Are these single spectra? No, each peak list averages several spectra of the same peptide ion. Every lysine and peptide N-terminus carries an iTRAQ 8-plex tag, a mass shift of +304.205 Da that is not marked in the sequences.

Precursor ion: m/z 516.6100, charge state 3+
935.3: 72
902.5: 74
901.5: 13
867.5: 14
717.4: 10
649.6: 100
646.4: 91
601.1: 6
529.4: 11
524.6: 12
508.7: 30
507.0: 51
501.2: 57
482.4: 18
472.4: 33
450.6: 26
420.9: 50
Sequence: MPISSDLNNPR
Posterior probability: 90%
Intensity explained: 45%
Order taken from the database: M1-P2, S4-D6, N8-R11
Identified fragments: 482.4 -> y4-H2O, 508.7 -> y9++, 524.6 -> b7++, 646.4 -> b3, 902.5 -> y8, 935.3 -> b6

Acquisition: The sample was taken from Arabidopsis thaliana. MS/MS fragmentation: CID. Fragment m/z values are accurate only to about 0.5.